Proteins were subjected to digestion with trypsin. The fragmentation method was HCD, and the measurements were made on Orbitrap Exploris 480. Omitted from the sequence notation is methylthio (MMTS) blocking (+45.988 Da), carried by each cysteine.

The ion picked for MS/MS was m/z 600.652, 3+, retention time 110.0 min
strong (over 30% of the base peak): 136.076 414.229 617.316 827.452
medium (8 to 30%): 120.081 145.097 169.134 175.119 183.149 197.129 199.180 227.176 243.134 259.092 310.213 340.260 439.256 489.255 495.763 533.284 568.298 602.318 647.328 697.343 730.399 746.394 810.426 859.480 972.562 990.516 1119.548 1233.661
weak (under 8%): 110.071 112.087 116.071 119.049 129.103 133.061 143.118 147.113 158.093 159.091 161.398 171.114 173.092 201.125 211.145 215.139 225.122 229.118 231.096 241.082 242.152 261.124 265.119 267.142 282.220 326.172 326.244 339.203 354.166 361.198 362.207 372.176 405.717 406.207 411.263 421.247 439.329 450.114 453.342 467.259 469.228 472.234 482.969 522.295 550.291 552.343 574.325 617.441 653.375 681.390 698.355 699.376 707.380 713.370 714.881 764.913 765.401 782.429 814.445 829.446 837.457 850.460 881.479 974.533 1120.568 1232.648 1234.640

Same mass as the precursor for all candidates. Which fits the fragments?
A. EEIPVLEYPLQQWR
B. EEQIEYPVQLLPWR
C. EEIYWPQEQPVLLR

The answer is A.

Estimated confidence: near certain
Ions assigned: 175.119: y1; 361.198: y2; 489.255: y3; 617.316: y4; 730.399: y5; 827.452: y6; 414.229: y6²⁺; 990.516: y7; 495.763: y7²⁺; 1119.548: y8; 1232.648: y9; 714.881: y11²⁺; 259.092: b2; 372.176: b3; 469.228: b4; 568.298: b5; 681.390: b6; 810.426: b7; 158.093: y1-NH3; 472.234: y3-NH3; 713.370: y5-NH3; 405.717: y6-NH3²⁺; 241.082: b2-H2O; 354.166: b3-H2O; 550.291: b5-H2O; 231.096: a2; 782.429: a7; 169.134: PV-CO internal; 183.149: IP-CO internal; 197.129: PV internal; 211.145: IP internal; 215.139: EI-CO internal; 225.122: EI-H2O internal; 242.152: LQ internal; 243.134: EI internal; 261.124: YP internal; 310.213: IPV internal; 339.203: PLQ internal; 439.256: EIPV internal; 467.259: PLQQ internal; 602.318: PVLEY internal; 699.376: PVLEYP internal; 112.087: immonium R-NH3; 136.076: immonium Y; 159.091: immonium W; 1233.661: y9 isotope
Looks chimeric with: LLLLVNPFGGR (2+, m/z 599.87): 227.176: b2; 340.260: b3; 453.342: b4; 533.284: y5; 647.328: y6; 746.394: y7; 859.480: y8; 972.562: y9